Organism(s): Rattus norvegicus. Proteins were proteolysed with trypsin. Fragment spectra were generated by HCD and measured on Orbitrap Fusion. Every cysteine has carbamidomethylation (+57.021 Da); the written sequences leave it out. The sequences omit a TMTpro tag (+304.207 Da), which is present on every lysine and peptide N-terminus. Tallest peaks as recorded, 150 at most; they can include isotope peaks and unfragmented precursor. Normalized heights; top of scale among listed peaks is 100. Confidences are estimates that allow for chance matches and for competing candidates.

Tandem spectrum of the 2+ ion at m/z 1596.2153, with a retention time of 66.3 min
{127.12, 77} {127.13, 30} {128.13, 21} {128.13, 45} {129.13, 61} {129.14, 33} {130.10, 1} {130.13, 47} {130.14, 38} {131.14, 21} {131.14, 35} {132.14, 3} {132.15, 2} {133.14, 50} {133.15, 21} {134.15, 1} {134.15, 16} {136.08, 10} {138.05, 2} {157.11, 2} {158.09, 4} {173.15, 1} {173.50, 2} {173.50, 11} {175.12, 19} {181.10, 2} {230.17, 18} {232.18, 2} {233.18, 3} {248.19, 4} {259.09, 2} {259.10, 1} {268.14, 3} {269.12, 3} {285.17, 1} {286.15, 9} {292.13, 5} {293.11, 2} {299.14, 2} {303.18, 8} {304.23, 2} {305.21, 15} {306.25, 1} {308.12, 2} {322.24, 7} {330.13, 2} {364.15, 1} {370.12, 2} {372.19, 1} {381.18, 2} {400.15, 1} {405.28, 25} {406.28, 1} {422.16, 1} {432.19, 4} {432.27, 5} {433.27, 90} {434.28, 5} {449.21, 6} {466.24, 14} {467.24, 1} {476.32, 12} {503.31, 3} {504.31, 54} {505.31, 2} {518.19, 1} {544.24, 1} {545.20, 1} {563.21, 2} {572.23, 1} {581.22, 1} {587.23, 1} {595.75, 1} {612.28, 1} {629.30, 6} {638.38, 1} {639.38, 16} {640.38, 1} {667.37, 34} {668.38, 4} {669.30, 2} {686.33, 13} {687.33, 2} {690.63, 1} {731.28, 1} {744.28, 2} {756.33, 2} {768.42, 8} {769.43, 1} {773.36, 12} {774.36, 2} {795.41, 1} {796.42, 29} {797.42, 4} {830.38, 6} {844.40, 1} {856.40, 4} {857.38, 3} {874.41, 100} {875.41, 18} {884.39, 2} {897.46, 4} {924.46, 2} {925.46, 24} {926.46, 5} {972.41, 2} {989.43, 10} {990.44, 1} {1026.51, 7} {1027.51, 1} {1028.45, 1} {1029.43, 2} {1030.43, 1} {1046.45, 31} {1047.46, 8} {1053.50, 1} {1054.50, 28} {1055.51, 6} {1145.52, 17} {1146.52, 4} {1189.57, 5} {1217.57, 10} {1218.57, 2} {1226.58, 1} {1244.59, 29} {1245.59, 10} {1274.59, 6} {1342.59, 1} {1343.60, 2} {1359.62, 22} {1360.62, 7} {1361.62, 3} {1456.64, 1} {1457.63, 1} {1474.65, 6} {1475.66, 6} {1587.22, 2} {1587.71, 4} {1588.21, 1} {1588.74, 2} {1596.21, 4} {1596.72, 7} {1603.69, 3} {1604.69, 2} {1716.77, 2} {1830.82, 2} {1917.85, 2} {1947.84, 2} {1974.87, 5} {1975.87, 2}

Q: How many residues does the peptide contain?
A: Number of residues: 25.

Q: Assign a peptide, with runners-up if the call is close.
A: {"QAYEEEYGSNLEDDVVGDTSGYYQR": 0.99}

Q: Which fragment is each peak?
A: 874.41 [y7]; 433.27 [b1]; 127.12 [reporter]; 129.13 [reporter]; 504.31 [b2]; 133.14 [reporter]; 130.13 [reporter]; 128.13 [reporter]; 130.14 [reporter]; 131.14 [reporter]; 667.37 [b3]; 129.14 [reporter]; 1046.45 [y9]; 127.13 [reporter]; 1244.59 [y11]; 796.42 [b4]; 1054.50 [b6]; 405.28 [a1]; 925.46 [b5]; 1359.62 [y12]; 133.15 [reporter]; 131.14 [reporter]; 128.13 [reporter]; 175.12 [y1]; 875.41 [y7+i]; 1145.52 [y10]; 134.15 [reporter]; 639.38 [a3]; 305.21 [whole tag]; 466.24 [y3]; 686.33 [y5]; 476.32 [a2]; 773.36 [y6]; 136.08 [Y immonium]; 1245.59 [y11+i]; 989.43 [y8]; 1217.57 [b7]; 286.15 [y2-NH3]; 768.42 [a4]; 1047.46 [y9+i]; 303.18 [y2]; 1596.72 [precursor(2+)+i]; 1026.51 [a6]; 1360.62 [y12+i]; 629.30 [y4]; 449.21 [y3-NH3]; 1055.51 [b6+i]; 1475.66 [b10]; 1274.59 [b8]; 1474.65 [y13]; 292.13 [YQ internal]; 434.28 [b1+i]; 1974.87 [y18]; 926.46 [b5+i]; 1189.57 [a7]; 797.42 [b4+i]; 897.46 [a5]; 1587.71 [precursor-NH3(2+)]; 668.38 [b3+i]; 1596.21 [precursor(2+)]; 856.40 [y7-H2O]; 158.09 [y1-NH3]; 1146.52 [y10+i]; 1603.69 [y14]; 1361.62 [y12+2i]; 857.38 [y7-NH3]; 132.14 [reporter]; 669.30 [y5-NH3]; 505.31 [b2+i]; 972.41 [y8-NH3]; 774.36 [y6+i]; 132.15 [reporter]; 1029.43 [y9-NH3]; 1830.82 [y16]; 1604.69 [y14+i]; 1716.77 [y15]; 293.11 [YE internal]; 687.33 [y5+i]; 1917.85 [y17]; 756.33 [y6-NH3]; 308.12 [YGS internal]; 330.13 [DDV internal]; 1975.87 [y18+i]; 1947.84 [b14]; 1587.22 [precursor-H2O(2+)]; 1218.57 [b7+i]; 1343.60 [b9-H2O]; 157.11 [y1-H2O]; 1588.74 [b11]; 259.09 [EE internal]; 1342.59 [y12-NH3]; 285.17 [y2-H2O]; 467.24 [y3+i]; 406.28 [a1+i]; 990.44 [y8+i]; 1457.63 [y13-H2O+i]; 612.28 [y4-NH3]; 1456.64 [y13-H2O]; 769.43 [a4+i]; 1226.58 [y11-H2O]; 1030.43 [y9-NH3+i]; 1027.51 [a6+i]; 372.19 [GSNL internal]; 259.10 [GSN internal]; 364.15 [AYE internal]; 134.15 [reporter]; 1028.45 [y9-H2O]; 422.16 [YEE internal]; 1588.21 [precursor-NH3(2+)+i]; 640.38 [a3+i]

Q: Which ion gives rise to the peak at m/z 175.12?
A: m/z 175.12 is assigned as y1, that is, the last residue (R), charge 1+.

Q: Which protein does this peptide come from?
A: Annexin A5 (Anxa5, P14668), residues 125 to 149.

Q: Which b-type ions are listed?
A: b1, b2, b3, b4, b5, b6, b7, b8, b10, b11 and b14.

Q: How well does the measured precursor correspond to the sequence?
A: Expected m/z 1596.2161; deviation -0.5 ppm.